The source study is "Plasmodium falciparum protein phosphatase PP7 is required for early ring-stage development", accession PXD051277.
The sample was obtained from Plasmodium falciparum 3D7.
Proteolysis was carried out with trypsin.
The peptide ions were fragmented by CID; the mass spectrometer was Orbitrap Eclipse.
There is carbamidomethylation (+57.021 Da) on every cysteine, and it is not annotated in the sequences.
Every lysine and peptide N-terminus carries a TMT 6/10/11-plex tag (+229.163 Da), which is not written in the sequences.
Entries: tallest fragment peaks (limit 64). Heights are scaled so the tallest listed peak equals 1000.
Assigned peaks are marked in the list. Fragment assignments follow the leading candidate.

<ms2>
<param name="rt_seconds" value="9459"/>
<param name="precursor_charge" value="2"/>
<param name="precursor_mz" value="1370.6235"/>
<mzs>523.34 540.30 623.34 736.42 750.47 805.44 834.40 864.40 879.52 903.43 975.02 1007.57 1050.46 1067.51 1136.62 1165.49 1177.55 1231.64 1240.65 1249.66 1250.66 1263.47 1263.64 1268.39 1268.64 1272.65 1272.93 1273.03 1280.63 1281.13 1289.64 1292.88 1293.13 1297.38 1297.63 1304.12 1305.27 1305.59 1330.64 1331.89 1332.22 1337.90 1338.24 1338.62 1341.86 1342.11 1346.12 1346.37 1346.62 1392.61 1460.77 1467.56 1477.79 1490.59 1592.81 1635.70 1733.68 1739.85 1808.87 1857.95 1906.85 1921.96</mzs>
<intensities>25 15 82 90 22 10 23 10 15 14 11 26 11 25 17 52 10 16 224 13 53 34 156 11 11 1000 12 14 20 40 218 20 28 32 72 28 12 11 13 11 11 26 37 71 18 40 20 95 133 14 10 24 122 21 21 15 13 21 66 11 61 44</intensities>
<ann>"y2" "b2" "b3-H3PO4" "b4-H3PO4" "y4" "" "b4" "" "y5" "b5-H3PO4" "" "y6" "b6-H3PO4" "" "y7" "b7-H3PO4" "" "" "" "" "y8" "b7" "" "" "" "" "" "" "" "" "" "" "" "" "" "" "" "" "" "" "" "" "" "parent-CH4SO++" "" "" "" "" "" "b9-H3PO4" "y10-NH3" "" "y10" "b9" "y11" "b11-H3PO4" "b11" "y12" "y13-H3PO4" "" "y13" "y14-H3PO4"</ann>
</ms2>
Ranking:
1. YFT(+79.97)LS(+79.97)M(+15.99)DNINEQENIFK (firm)
Modified residues: phosphorylation on T3, phosphorylation on S5 and oxidation on M6 | Calculated monoisotopic mass: 2739.2310 Da | Error: +0.5 ppm | Backbone bonds with an ion: 11 of 16 | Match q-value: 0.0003 | Source protein: Uncharacterized protein (PF3D7_1308000, C0H5A5) | Taxon: Plasmodium falciparum